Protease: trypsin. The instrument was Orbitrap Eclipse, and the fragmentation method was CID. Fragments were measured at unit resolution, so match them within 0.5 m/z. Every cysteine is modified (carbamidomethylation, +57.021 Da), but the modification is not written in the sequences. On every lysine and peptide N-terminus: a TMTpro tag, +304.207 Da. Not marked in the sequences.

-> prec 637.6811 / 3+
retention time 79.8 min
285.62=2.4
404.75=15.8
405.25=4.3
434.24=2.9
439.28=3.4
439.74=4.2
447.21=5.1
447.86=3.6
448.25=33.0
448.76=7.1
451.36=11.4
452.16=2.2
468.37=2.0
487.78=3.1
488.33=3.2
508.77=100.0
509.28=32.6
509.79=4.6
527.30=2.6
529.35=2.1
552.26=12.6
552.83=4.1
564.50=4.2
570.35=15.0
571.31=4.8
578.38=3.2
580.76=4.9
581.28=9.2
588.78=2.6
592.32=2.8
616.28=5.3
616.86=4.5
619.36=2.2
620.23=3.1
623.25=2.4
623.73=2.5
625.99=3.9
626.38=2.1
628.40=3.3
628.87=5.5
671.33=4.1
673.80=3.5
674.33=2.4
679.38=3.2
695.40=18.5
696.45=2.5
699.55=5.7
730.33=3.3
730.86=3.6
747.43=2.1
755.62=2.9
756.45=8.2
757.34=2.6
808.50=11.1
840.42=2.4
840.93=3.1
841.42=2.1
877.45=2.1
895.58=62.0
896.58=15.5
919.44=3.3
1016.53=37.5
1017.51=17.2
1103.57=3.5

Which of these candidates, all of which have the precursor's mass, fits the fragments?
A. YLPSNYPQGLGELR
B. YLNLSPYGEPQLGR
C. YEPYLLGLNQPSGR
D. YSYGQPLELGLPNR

B.

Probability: 99%
Assigned peaks: y9^2 (508.77), b5 (895.58), y9 (1016.53), b5^2 (448.25), b3 (695.40), y9 13C (1017.51), b4^2 (404.75), b5 13C (896.58), y5 (570.35), y10^2 (552.26), y8-18^2 (451.36), b4 (808.50), b2 (581.28), y7 (756.45), y5 13C (571.31), b9^2 (671.33), y10 (1103.57), y8 (919.44), b7^2 (578.38), y7 13C (757.34), b3 13C (696.45), b12^2 (840.42), b1 (468.37)